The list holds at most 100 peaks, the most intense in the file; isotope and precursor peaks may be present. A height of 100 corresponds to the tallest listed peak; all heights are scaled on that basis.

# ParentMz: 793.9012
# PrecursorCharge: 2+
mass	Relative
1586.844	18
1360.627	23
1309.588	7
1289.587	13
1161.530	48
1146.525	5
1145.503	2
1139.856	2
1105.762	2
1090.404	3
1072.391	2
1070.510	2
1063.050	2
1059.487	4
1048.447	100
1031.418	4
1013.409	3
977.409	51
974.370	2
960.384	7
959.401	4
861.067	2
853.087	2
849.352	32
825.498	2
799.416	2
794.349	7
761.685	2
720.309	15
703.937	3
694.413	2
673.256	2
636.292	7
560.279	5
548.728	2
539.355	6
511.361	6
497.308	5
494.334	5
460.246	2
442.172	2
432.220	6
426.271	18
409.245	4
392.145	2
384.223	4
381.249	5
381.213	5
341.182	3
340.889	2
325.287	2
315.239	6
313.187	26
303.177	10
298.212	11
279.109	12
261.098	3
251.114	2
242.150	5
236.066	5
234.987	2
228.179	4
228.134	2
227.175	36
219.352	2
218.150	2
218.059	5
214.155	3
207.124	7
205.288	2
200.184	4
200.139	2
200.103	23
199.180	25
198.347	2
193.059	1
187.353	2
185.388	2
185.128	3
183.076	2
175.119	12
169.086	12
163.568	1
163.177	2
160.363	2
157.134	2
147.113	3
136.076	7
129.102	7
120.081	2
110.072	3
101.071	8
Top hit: LLAQLAQEC(cam)QEQR (near certain)
PTMs: carbamidomethylation on C9; Elemental formula: C65H111N21O23S; Monoisotopic mass: 1585.7882 Da; Error: -0.2 ppm; Bond coverage: 11 of 12; Protein match: 1-phosphatidylinositol 4,5-bisphosphate phosphodiesterase beta-3 (PLCB3, Q01970)
Explained peaks:
- 101.071: imm Q
- 157.134: internal LA-CO
- 175.119: y1
- 185.128: internal LA
- 199.180: a2
- 200.103: internal AQ
- 200.184: a2 isotope
- 214.155: internal QL-CO
- 227.175: b2
- 228.179: b2 isotope
- 242.150: internal QL
- 298.212: b3
- 303.177: y2
- 313.187: internal LAQ
- 384.223: internal AQLA
- 409.245: b4-NH3
- 426.271: b4
- 432.220: y3
- 511.361: a5
- 539.355: b5
- 560.279: y4
- 636.292: y10-H2O++
- 720.309: y5
- 849.352: y6
- 959.401: y7-H2O
- 960.384: y7-NH3
- 977.409: y7
- 1031.418: y8-NH3
- 1048.447: y8
- 1161.530: y9
- 1289.587: y10
- 1360.627: y11

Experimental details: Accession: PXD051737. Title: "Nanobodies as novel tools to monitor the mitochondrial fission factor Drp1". Material from Homo sapiens was analysed. Sample details: strain: U2OS; material: cell lysate pull-down (bound fraction); extract: nanotrap immunoprecipitation. Enzyme used for proteolysis: trypsin. Recorded on Q Exactive HF. These are deconvoluted peaks, so an ion of higher charge, the precursor included, can appear at its 1+ m/z.